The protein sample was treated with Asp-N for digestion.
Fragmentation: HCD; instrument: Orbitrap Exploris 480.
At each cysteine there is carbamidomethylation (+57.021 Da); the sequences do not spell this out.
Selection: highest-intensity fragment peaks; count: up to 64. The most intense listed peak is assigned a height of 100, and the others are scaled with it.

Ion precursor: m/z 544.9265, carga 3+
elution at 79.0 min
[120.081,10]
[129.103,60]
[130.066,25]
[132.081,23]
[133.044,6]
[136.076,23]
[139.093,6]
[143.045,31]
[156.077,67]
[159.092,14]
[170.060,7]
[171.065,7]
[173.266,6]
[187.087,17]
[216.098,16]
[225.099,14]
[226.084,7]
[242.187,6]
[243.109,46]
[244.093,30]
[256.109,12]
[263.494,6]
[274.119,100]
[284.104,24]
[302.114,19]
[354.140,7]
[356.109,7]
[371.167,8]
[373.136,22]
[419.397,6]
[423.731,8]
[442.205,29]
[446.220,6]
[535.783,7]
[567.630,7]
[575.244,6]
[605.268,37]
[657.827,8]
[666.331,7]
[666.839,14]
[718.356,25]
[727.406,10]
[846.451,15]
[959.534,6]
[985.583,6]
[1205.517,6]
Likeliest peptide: DWNEELKLYAQSH (confidence 0.99)
Mods: none; Chemical formula: C73H105N19O24; Bonds covered: 9 of 12; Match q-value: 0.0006; Precursor neutral mass: 1631.758 Da; Residues whose order the peaks leave open: D1-W2, N3-E5
Ion assignments:
m/z 136.076: immonium Y
m/z 156.077: y1
m/z 159.092: immonium W
m/z 216.098: internal QS
m/z 225.099: y2-H2O
m/z 226.084: internal NE-H2O
m/z 242.187: internal LK
m/z 243.109: y2
m/z 244.093: internal NE
m/z 274.119: a2
m/z 284.104: b2-H2O
m/z 302.114: b2
m/z 354.140: y3-NH3
m/z 371.167: y3
m/z 373.136: internal NEE
m/z 423.731: y7++
m/z 442.205: y4
m/z 535.783: y9-H2O++
m/z 605.268: y5
m/z 657.827: y11-NH3++
m/z 666.331: y11++
m/z 718.356: y6
m/z 846.451: y7
m/z 959.534: y8